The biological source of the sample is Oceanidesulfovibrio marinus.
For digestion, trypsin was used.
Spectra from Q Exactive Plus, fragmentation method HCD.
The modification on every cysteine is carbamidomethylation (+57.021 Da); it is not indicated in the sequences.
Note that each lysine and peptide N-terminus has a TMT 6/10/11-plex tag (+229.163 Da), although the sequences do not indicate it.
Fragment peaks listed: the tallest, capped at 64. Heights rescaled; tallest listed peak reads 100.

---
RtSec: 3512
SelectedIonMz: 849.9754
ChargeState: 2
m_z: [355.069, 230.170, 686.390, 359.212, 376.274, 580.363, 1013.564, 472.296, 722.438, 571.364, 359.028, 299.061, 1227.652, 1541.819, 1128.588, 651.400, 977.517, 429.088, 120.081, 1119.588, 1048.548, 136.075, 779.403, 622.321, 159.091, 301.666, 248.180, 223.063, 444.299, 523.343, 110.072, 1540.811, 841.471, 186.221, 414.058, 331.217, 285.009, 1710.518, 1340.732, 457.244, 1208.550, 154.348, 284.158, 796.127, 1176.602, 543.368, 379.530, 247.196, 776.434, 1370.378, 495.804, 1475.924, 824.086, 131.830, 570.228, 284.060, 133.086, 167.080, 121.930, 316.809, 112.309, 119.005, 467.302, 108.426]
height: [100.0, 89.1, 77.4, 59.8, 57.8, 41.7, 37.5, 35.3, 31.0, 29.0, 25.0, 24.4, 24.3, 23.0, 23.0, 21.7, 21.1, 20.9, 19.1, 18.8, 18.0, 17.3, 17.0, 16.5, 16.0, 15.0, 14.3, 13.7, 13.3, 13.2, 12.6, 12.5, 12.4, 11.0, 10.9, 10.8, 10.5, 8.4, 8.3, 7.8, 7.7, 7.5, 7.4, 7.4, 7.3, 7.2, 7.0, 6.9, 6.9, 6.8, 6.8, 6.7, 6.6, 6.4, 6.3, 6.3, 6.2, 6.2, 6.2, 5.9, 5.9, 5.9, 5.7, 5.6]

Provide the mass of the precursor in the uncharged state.
1697.936 Da, found by subtracting 1.00728 from the m/z and multiplying the difference by 2.

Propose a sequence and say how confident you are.
EIVDYQAAGFK (99%)

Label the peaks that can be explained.
120.081,imm(F)
136.075,imm(Y)
230.170,whole tag
331.217,a1
359.212,b1
376.274,y1
444.299,a2
472.296,b2
523.343,y2
543.368,a3
571.364,b3
580.363,y3
651.400,y4
686.390,b4
722.438,y5
977.517,b6
1013.564,y7
1048.548,b7
1119.588,b8
1128.588,y8
1176.602,b9
1227.652,y9
1340.732,y10